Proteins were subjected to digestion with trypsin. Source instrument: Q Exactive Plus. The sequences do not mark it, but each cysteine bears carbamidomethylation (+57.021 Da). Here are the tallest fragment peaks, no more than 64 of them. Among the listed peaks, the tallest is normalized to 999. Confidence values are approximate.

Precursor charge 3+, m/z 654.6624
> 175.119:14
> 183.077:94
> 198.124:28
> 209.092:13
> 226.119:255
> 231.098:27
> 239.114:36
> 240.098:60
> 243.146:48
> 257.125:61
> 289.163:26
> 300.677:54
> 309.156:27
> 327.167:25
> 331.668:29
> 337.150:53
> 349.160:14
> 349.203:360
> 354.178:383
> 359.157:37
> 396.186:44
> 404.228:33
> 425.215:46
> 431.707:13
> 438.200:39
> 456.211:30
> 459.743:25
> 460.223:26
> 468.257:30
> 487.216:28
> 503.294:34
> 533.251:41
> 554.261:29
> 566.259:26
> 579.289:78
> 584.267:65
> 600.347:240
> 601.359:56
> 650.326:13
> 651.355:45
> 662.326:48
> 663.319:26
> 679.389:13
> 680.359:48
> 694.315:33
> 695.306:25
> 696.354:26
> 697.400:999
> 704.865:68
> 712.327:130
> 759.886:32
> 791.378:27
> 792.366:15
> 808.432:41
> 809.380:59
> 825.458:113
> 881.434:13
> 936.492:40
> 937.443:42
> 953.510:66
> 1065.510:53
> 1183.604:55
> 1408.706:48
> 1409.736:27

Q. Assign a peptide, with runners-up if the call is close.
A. (+42.01)-SAPQQPQTEQQPPTLNR, confident

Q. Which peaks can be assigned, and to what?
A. [(175.119, "y(1)"), (289.163, "y(2)"), (503.294, "y(4)"), (600.347, "y(5)"), (300.677, "y(5)^2+"), (697.400, "y(6)"), (349.203, "y(6)^2+"), (825.458, "y(7)"), (953.510, "y(8)"), (1183.604, "y(10)"), (704.865, "y(12)^2+"), (554.261, "b(5)"), (243.146, "y(4)-H2O^2+"), (679.389, "y(6)-H2O"), (808.432, "y(7)-NH3"), (404.228, "y(7)-H2O^2+"), (936.492, "y(8)-NH3"), (468.257, "y(8)-H2O^2+"), (696.354, "y(12)-NH3^2+"), (759.886, "y(13)-H2O^2+"), (183.077, "b(2)-H2O"), (198.124, "internal-PQ-CO"), (226.119, "internal-PQ"), (231.098, "internal-TE"), (257.125, "internal-QQ"), (309.156, "internal-PQT-H2O"), (327.167, "internal-PQT"), (354.178, "internal-PQQ"), (359.157, "internal-QTE"), (425.215, "internal-APQQ"), (456.211, "internal-PQTE"), (487.216, "internal-QTEQ"), (579.289, "internal-PQQPQ"), (584.267, "internal-PQTEQ"), (712.327, "internal-PQTEQQ")]

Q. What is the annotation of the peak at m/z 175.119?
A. The peak at m/z 175.119 is the ion y(1), which here means the last residue (R), charge 1+.